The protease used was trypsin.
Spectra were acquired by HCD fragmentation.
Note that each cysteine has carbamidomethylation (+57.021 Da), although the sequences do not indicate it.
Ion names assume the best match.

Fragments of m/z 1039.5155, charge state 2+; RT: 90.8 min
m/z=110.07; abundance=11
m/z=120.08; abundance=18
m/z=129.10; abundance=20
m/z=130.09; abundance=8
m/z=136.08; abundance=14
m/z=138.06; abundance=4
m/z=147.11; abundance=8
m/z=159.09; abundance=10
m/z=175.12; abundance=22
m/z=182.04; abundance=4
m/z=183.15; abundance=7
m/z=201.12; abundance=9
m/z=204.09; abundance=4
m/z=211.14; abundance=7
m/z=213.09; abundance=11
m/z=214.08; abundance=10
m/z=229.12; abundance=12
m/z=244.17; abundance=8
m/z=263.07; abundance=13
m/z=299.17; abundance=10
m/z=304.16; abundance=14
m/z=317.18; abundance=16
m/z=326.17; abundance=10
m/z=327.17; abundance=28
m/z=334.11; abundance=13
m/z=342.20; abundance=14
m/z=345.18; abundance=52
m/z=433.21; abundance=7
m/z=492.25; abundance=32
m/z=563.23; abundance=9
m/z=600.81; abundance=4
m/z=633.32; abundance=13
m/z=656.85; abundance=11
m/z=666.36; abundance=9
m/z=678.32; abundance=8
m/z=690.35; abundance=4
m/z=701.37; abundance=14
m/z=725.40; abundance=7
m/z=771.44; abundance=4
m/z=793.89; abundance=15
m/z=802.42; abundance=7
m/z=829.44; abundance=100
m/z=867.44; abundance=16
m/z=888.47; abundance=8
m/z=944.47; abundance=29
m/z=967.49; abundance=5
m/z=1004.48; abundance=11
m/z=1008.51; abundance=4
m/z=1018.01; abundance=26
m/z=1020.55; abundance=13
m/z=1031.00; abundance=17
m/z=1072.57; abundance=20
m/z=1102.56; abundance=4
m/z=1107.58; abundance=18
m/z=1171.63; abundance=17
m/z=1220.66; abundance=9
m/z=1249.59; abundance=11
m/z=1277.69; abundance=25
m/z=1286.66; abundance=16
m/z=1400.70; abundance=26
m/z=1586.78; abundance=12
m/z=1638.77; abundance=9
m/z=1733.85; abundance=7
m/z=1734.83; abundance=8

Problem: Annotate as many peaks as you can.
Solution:
immonium F 120.08
immonium W 159.09
y1 175.12
internal SI 201.12
internal DP 213.09
b2-18 214.08
y2 304.16
a3 317.18
b3-18 327.17
b3 345.18
y3 433.21
b4 492.25
internal FWND 563.23
y5 633.32
b5 678.32
y13^2 793.89
y7 829.44
y14^2 867.44
y8 944.47
y16^2 967.49
prec-17^2 1031.00
y9 1072.57
y10 1171.63
b10 1249.59
y11 1286.66
y12 1400.70
y13 1586.78
y14 1733.85

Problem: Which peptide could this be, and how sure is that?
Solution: [+43.0058]-TSIFWNDVKDPVSIEER
Reliability: 99%
Other contenders: none

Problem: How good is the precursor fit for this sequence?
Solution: Calc. m/z 1039.5131, error +2.3 ppm.